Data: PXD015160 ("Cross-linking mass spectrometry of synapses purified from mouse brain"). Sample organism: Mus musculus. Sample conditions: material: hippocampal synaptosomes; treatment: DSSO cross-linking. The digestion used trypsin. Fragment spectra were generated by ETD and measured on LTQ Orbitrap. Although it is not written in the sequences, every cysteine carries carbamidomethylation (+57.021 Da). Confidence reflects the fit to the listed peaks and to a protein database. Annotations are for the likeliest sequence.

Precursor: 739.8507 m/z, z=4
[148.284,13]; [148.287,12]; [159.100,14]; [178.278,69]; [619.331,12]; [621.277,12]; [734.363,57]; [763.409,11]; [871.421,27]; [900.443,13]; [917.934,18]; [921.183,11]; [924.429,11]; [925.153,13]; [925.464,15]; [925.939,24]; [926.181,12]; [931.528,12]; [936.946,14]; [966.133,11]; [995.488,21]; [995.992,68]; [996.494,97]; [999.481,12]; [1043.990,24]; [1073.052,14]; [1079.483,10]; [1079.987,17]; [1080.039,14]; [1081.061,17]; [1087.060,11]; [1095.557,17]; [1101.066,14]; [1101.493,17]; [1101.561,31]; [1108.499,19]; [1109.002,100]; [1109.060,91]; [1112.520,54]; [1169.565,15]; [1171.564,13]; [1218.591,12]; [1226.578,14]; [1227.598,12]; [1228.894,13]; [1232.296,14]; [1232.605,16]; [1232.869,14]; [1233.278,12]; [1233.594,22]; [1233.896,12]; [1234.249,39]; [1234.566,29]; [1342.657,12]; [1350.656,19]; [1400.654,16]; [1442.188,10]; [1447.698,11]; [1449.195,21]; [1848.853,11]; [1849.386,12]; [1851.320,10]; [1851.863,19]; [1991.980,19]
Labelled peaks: 159.100 -> z1+ +R; 621.277 -> z5+; 734.363 -> z6+ +L; 871.421 -> z7+ +H; 999.481 -> z9+ +AG; 763.409 -> c6+; 1043.990 -> c18++; 1112.520 -> c19++ +H; 1226.578 -> c21++ +LD
Leading candidate: ESLRPYDVM[Oxidation]DVIEQYSAGHLDM[Oxidation]LSR
Estimated probability: 90%
Elemental formula: C126H198N34O44S2 | Error: -0.2 ppm | Share of listed intensity explained: 16% | Bond coverage: 7 of 24 | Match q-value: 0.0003 | Source protein: Potassium voltage-gated channel subfamily KQT member 2 (Kcnq2, Q9Z351) | Location: 530-554 | Measured neutral mass: 2955.374 Da